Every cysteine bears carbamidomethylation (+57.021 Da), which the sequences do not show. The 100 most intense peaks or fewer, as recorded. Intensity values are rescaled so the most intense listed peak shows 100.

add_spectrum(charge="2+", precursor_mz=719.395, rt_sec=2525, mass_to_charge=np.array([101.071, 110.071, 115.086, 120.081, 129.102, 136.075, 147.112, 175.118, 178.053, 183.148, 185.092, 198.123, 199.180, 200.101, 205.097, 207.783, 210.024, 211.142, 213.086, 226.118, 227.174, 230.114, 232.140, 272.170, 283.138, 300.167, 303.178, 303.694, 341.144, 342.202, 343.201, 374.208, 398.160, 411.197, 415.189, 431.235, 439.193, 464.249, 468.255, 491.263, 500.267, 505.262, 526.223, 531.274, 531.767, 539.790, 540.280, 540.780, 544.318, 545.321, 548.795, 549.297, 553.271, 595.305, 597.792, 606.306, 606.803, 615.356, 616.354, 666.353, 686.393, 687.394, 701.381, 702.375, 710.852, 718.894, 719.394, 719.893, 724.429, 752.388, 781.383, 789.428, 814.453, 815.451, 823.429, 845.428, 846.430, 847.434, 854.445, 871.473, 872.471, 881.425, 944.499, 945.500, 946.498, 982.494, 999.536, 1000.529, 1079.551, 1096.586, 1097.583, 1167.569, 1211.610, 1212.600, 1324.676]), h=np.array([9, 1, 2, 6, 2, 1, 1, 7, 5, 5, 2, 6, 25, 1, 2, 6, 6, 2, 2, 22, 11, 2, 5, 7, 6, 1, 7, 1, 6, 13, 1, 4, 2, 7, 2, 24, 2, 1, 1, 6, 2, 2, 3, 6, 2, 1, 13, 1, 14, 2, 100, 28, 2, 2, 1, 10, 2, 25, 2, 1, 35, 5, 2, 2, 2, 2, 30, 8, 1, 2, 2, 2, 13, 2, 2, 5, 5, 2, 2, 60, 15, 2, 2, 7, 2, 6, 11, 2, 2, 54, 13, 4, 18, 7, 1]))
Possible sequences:
  ILDPQGQAALGAAGR (near certain)
Mods: none
Formula: C61H104N20O20
Calculated mass: 1436.7736 Da
Backbone bonds with an ion: 12 of 14
Residues the ladder does not order: G11-A12
Identified fragments: 548.795 [y12^2+]; 871.473 [y10]; 1096.586 [y12]; 686.393 [y8]; 719.394 [precursor^2+]; 549.297 [y12^2+ iso1]; 615.356 [y7]; 199.180 [a2]; 431.235 [y5]; 226.118 [internal-PQ]; 1211.610 [y13]; 872.471 [y10 iso1]; 544.318 [y6]; 342.202 [b3]; 540.280 [y12-17^2+]; 1097.583 [y12 iso1]; 814.453 [y9]; 227.174 [b2]; 999.536 [y11]; 606.306 [y13^2+]; 101.071 [immonium Q]; 719.893 [precursor^2+ iso1]; 303.178 [y3]; 175.118 [y1]; 411.197 [internal-PQGQ]; 283.138 [internal-PQG]; 198.123 [internal-PQ-28]; 341.144 [internal-DPQ]; 232.140 [y2]; 687.394 [y8 iso1]; 500.267 [y11^2+]; 545.321 [y6 iso1]; 185.092 [internal-DP-28]; 213.086 [internal-DP]; 854.445 [y10-17]; 606.803 [y13^2+ iso1]; 616.354 [y7 iso1]; 1079.551 [y12-17]; 553.271 [internal-PQGQAA]; 823.429 [b8]; 752.388 [b7]; 815.451 [y9 iso1]; 540.780 [y12-17^2+ iso1]; 597.792 [y13-17^2+]; 200.101 [internal-QA]

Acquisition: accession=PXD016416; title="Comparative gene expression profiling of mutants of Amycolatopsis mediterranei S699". Species: Amycolatopsis mediterranei S699. Proteome profiling compares wild type Amycolatopsis mediterranei S699 with the mutant DCO#34, which produces 24-desmethylrifamycin B, at 42 h and 96 h of growth to study how rifamycin and its analog are made. A strain that does not produce the analog serves as negative control. Proteins were digested with trypsin. MS/MS acquired on Q Exactive.